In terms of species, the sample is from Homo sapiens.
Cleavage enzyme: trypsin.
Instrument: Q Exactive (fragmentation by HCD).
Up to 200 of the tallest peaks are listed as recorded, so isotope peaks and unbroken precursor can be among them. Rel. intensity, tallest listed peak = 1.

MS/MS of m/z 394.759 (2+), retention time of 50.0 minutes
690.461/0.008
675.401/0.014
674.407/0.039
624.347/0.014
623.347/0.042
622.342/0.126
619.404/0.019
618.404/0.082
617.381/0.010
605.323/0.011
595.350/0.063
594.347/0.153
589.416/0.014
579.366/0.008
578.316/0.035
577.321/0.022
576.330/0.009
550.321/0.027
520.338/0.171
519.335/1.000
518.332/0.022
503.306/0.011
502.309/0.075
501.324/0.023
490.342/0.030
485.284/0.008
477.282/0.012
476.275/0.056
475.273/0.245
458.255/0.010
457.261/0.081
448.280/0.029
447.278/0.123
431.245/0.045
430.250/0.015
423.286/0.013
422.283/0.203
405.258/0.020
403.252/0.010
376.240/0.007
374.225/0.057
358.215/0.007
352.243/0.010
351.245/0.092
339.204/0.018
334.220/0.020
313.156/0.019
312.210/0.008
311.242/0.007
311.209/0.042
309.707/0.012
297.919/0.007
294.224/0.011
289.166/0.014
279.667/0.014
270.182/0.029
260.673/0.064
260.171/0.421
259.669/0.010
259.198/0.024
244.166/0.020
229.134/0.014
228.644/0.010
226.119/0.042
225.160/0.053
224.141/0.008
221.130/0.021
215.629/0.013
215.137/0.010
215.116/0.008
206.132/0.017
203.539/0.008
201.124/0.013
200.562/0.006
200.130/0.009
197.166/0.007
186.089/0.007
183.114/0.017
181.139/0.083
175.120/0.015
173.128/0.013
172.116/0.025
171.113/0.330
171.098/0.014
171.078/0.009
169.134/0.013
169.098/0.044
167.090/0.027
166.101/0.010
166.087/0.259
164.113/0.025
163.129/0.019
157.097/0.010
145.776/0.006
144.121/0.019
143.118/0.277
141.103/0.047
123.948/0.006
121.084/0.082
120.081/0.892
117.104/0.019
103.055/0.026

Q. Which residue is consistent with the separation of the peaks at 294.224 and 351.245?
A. Peak-to-peak difference 57.021; matches glycine (G), residue mass 57.021.

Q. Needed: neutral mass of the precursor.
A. 787.503 Da, the result of (m/z minus 1.00728) times 2.

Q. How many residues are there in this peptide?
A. Residues: 8.

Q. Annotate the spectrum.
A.
* 141.103 = int. PA-CO
* 143.118 = a_2
* 144.121 = a_2+i
* 163.129 = y_1-H2O
* 164.113 = y_1-NH3
* 169.098 = int. PA
* 171.113 = b_2
* 172.116 = b_2+i
* 181.139 = y_1
* 226.119 = int. PAG
* 260.171 = y_5(2+)
* 260.673 = y_5(2+)+i
* 270.182 = b_3
* 294.224 = y_2
* 309.707 = y_6(2+)
* 334.220 = y_3-NH3
* 339.204 = int. PAGI
* 351.245 = y_3
* 405.258 = y_4-NH3
* 422.283 = y_4
* 423.286 = y_4+i
* 502.309 = y_5-NH3
* 519.335 = y_5
* 520.338 = y_5+i
* 618.404 = y_6
* 619.404 = y_6+i

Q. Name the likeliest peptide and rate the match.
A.
1. GLVPAGIR(+6.02), 99%

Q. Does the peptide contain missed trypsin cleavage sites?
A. No missed cleavages.

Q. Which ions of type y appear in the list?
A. y1, y2, y3, y4, y5 and y6.